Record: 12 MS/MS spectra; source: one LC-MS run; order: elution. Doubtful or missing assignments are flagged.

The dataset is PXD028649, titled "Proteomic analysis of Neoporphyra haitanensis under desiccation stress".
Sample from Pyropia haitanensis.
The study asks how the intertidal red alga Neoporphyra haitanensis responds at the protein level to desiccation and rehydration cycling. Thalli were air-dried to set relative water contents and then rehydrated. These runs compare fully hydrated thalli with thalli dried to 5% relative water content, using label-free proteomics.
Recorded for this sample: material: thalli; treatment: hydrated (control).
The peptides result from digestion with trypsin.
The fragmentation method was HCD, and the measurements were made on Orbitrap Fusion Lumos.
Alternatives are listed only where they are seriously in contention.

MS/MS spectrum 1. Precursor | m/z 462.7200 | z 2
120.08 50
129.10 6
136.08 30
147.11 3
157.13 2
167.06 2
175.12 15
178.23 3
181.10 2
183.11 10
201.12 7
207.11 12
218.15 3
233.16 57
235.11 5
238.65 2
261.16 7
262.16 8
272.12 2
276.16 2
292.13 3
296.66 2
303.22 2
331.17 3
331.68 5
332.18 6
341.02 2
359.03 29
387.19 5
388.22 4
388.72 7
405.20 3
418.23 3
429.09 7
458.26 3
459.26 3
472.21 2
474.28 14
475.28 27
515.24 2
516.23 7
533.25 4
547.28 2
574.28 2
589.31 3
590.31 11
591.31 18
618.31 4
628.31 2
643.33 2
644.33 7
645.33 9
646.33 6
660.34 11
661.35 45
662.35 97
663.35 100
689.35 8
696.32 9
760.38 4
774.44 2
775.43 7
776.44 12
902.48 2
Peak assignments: 129.10 y(1)-18, 136.08 Y immonium, 147.11 y(1), 201.12 a(2), 276.16 y(2), 387.19 y(3)-18, 405.20 y(3), 515.24 y(4)-18, 516.23 y(4)-17, 533.25 y(4), 696.32 y(5)
Sequence: EVYQEEK
P(correct): 0.85
Precursor error: +2.0 ppm; Precursor neutral mass: 923.425 Da

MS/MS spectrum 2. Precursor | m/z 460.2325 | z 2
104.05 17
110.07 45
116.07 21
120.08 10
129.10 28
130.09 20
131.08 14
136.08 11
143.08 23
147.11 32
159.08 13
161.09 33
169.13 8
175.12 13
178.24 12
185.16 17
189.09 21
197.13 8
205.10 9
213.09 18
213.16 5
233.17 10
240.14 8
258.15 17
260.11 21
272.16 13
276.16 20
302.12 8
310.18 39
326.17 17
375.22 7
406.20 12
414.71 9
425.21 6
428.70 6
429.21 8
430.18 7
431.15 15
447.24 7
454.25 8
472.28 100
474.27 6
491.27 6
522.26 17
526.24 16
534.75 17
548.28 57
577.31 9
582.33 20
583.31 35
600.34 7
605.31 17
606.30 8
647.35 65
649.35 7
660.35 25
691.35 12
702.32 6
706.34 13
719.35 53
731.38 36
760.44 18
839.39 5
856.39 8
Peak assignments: 104.05 M immonium, 129.10 y(1)-18, 130.09 y(1)-17, 147.11 y(1), 161.09 a(2), 189.09 b(2), 258.15 y(2)-18, 276.16 y(2), 302.12 b(3)-18, 375.22 y(3), 430.18 b(4)-18, 431.15 b(4)-17, 472.28 y(4), 582.33 y(5)-18, 583.31 y(5)-17, 600.34 y(5), 731.38 y(6)
Sequence: STMQPVEK
P(correct): 0.98
Precursor error: +2.6 ppm; Precursor neutral mass: 918.450 Da

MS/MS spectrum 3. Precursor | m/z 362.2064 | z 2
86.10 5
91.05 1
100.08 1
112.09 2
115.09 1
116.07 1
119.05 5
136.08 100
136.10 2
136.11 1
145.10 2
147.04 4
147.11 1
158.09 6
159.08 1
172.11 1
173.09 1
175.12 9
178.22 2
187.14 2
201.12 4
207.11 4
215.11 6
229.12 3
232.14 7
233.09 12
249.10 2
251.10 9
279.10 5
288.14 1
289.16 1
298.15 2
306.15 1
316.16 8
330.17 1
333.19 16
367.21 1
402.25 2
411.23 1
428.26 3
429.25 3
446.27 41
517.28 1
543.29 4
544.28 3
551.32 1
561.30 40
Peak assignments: nothing assigned
Sequence: no peptide assigned
Precursor neutral mass: 722.398 Da

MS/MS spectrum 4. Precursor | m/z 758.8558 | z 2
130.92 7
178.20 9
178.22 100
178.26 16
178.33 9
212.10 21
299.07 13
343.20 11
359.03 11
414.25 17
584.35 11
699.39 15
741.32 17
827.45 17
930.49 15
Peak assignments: 343.20 y(3), 414.25 y(4), 584.35 y(6), 699.39 y(7), 827.45 y(8)
Sequence: EDPNAYQDAVAPAR
P(correct): 0.90
Precursor error: +1.1 ppm; Precursor neutral mass: 1515.697 Da

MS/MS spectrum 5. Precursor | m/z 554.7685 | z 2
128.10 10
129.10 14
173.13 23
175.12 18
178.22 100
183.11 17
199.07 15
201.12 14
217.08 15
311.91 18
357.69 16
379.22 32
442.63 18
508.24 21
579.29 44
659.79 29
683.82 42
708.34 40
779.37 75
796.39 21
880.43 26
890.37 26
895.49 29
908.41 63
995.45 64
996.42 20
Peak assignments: 173.13 a(2), 175.12 y(1), 183.11 b(2)-18, 199.07 int SE-18, 201.12 b(2), 217.08 int SE, 508.24 y(4), 579.29 y(5), 708.34 y(6), 779.37 y(7), 908.41 y(8), 995.45 y(9)
Sequence: LSEAEAEFGR
P(correct): 0.99
Precursor error: +2.5 ppm; Precursor neutral mass: 1107.522 Da

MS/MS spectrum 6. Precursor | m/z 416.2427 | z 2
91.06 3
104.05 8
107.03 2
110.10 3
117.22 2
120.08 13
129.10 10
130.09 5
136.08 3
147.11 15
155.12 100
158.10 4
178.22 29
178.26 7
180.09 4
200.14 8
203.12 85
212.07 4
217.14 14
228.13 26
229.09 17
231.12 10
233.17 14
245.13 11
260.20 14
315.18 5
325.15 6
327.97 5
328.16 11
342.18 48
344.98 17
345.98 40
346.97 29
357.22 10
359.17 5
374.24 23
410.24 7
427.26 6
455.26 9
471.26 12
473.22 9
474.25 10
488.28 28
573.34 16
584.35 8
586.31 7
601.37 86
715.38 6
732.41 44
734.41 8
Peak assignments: 104.05 M immonium, 129.10 y(1)-18, 130.09 y(1)-17, 147.11 y(1), 200.14 int LN-28, 203.12 a(2), 217.14 int ML-28, 228.13 int LN, 229.09 int NN, 231.12 b(2), 245.13 int ML, 260.20 y(2), 342.18 int LNN, 357.22 y(3)-17, 359.17 int MLN, 374.24 y(3), 455.26 int LNNL, 471.26 y(4)-17, 473.22 int MLNN, 488.28 y(4), 584.35 y(5)-17, 601.37 y(5), 715.38 y(6)-17, 732.41 y(6)
Sequence: VMLNNLK
P(correct): 0.98
Precursor error: +2.9 ppm; Precursor neutral mass: 830.471 Da

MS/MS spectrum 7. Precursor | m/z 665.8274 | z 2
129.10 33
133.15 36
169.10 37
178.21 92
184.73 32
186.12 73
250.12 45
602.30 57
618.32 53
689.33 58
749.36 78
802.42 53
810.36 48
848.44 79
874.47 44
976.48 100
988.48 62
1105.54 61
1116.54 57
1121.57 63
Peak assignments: 618.32 y(6), 749.36 y(7), 848.44 y(8), 976.48 y(9), 1105.54 y(10)
Sequence: AGPEQVMEGSGIR
P(correct): 0.90
Precursor error: +4.2 ppm; Precursor neutral mass: 1329.640 Da

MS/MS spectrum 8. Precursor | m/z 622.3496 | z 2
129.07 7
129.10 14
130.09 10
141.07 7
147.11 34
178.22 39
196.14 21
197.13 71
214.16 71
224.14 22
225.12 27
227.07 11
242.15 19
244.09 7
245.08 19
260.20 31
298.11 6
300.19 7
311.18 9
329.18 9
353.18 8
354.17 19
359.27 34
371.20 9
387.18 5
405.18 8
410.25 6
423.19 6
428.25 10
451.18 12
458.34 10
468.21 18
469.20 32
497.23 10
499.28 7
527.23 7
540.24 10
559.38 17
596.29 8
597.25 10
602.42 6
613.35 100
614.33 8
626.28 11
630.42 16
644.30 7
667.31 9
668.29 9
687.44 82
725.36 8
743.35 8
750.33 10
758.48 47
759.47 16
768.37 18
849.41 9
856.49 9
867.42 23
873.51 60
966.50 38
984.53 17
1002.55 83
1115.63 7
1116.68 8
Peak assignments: 129.07 int AG, 129.10 y(1)-18, 130.09 y(1)-17, 147.11 y(1), 214.16 a(2), 224.14 b(2)-18, 225.12 b(2)-17, 227.07 int ED-18, 242.15 b(2), 244.09 int DAG, 245.08 int ED, 260.20 y(2), 300.19 int TVV, 329.18 int GATV, 353.18 b(3)-18, 354.17 b(3)-17, 359.27 y(3), 428.25 y(9)-18^2, 458.34 y(4), 468.21 b(4)-18, 469.20 b(4)-17, 540.24 b(5)-17, 559.38 y(5), 597.25 b(6)-17, 613.35 parent-18^2, 630.42 y(6), 667.31 b(7)-18, 668.29 b(7)-17, 687.44 y(7), 758.48 y(8), 856.49 y(9)-17, 867.42 b(9)-18, 873.51 y(9), 966.50 b(10)-18, 984.53 y(10)-18, 1002.55 y(10), 1115.63 y(11)
Sequence: QLEDAGATVVIK
P(correct): 0.98
Precursor error: +2.2 ppm; Precursor neutral mass: 1242.685 Da

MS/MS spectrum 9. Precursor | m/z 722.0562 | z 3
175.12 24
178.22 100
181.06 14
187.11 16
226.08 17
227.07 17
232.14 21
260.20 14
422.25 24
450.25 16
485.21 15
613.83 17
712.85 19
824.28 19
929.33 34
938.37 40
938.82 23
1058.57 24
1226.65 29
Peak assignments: nothing assigned
Sequence: no peptide assigned
Precursor neutral mass: 2163.147 Da

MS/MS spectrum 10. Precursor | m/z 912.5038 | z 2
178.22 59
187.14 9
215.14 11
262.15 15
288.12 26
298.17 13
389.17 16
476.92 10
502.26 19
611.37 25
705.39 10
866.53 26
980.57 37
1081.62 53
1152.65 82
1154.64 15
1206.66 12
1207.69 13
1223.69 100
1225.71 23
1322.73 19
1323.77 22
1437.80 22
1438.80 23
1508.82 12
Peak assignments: nothing assigned
Sequence: unassigned
Precursor neutral mass: 1822.993 Da

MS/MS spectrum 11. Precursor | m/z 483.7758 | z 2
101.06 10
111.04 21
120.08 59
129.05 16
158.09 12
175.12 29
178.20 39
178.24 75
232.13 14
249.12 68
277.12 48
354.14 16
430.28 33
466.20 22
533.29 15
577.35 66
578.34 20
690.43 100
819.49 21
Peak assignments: 120.08 F immonium, 175.12 y(1), 249.12 a(2), 277.12 b(2), 430.28 y(4), 577.35 y(5), 690.43 y(6)
Sequence: FELFVVGR
P(correct): 0.85
Precursor error: +3.7 ppm; Precursor neutral mass: 965.537 Da

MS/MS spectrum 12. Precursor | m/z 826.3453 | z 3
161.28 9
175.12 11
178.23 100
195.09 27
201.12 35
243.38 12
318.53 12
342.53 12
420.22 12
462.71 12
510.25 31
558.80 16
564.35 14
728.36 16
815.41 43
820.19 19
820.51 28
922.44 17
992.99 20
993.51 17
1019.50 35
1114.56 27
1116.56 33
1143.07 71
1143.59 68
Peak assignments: nothing assigned
Sequence: unidentified
Precursor neutral mass: 2476.014 Da